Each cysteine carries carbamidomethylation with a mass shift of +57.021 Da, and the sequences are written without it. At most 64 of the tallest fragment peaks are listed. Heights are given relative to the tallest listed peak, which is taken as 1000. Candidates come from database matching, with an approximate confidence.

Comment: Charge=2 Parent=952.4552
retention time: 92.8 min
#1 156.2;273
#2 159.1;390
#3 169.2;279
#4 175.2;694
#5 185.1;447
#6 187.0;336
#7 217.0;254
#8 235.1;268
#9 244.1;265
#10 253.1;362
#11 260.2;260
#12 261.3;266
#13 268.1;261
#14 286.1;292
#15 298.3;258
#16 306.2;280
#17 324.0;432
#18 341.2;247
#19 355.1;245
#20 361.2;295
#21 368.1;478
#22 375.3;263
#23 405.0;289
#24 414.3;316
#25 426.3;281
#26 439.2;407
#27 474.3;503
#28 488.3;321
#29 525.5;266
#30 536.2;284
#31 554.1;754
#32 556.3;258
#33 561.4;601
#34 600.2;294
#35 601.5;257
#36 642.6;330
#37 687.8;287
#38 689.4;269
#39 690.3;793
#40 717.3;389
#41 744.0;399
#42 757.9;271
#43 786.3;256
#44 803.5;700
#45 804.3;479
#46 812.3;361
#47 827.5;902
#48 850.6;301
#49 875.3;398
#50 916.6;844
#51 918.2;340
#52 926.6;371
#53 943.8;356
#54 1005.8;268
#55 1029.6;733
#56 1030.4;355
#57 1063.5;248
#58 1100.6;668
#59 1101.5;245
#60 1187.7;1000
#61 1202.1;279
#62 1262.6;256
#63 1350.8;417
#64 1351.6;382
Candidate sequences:
- ADHDDYSAILLESLADR: 99%
PTMs: none
Molecular formula: C81H126N22O31
Matched intensity: 49%
Cleavages seen: 14 of 16
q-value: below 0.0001
Protein: Methionine synthase (metH, A0QZX6)
Residues whose order the peaks leave open: A1-D2, A15-D16
Annotated peaks:
#1 156.2;273 [none]
#2 159.1;390 [a2]
#3 169.2;279 [b2-H2O]
#4 175.2;694 [y1]
#5 185.1;447 [none]
#6 187.0;336 [b2]
#7 217.0;254 [none]
#8 235.1;268 [none]
#9 244.1;265 [none]
#10 253.1;362 [none]
#11 260.2;260 [none]
#12 261.3;266 [none]
#13 268.1;261 [none]
#14 286.1;292 [none]
#15 298.3;258 [none]
#16 306.2;280 [b3-H2O]
#17 324.0;432 [b3]
#18 341.2;247 [none]
#19 355.1;245 [none]
#20 361.2;295 [y3]
#21 368.1;478 [none]
#22 375.3;263 [none]
#23 405.0;289 [none]
#24 414.3;316 [none]
#25 426.3;281 [none]
#26 439.2;407 [b4]
#27 474.3;503 [y4]
#28 488.3;321 [none]
#29 525.5;266 [none]
#30 536.2;284 [b5-H2O]
#31 554.1;754 [b5]
#32 556.3;258 [none]
#33 561.4;601 [y5]
#34 600.2;294 [none]
#35 601.5;257 [none]
#36 642.6;330 [none]
#37 687.8;287 [none]
#38 689.4;269 [a6]
#39 690.3;793 [y6]
#40 717.3;389 [b6]
#41 744.0;399 [none]
#42 757.9;271 [none]
#43 786.3;256 [b7-H2O]
#44 803.5;700 [y7]
#45 804.3;479 [none]
#46 812.3;361 [none]
#47 827.5;902 [none]
#48 850.6;301 [none]
#49 875.3;398 [b8]
#50 916.6;844 [y8]
#51 918.2;340 [none]
#52 926.6;371 [none]
#53 943.8;356 [parent-H2O^2]
#54 1005.8;268 [none]
#55 1029.6;733 [y9]
#56 1030.4;355 [none]
#57 1063.5;248 [none]
#58 1100.6;668 [y10]
#59 1101.5;245 [none]
#60 1187.7;1000 [y11]
#61 1202.1;279 [none]
#62 1262.6;256 [none]
#63 1350.8;417 [y12]
#64 1351.6;382 [none]

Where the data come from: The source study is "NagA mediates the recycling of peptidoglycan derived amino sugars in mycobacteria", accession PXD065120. Sample species: Mycolicibacterium smegmatis. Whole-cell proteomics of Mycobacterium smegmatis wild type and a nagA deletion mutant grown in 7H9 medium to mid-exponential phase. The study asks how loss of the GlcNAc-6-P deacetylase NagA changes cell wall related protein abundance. Conditions of this sample: material: whole cells; medium: Middlebrook 7H9; time: mid-exponential phase (OD600 0.8); genotype: wild type. The proteins were cleaved with trypsin. Spectrometer: Orbitrap Fusion. The fragment scans are low resolution (about ±0.5 m/z).